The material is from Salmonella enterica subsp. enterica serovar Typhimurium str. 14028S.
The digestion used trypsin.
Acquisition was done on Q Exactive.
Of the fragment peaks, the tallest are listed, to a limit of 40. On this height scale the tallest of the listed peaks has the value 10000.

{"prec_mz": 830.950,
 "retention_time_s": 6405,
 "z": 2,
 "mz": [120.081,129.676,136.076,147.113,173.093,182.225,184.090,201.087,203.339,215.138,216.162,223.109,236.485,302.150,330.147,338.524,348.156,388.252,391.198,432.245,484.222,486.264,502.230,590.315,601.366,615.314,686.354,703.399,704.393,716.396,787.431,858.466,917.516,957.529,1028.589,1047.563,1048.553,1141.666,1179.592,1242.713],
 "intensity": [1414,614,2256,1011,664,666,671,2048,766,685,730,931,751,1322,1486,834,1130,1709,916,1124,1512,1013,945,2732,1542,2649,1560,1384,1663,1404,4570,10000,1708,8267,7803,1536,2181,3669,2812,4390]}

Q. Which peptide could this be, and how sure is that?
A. EAFATLAVAADNVGALK
Probability correct: 99%

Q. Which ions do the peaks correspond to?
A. [(120.081, "imm(F)"), (147.113, "y1+"), (173.093, "a2+"), (201.087, "b2+"), (215.138, "int. TL"), (330.147, "b3-H2O+"), (348.156, "b3+"), (388.252, "y4+"), (391.198, "int. AFAT"), (502.230, "b5-H2O+"), (601.366, "y6+"), (615.314, "b6-H2O+"), (686.354, "b7-H2O+"), (716.396, "y7+"), (787.431, "y8+"), (858.466, "y9+"), (957.529, "y10+"), (1028.589, "y11+"), (1141.666, "y12+"), (1242.713, "y13+")]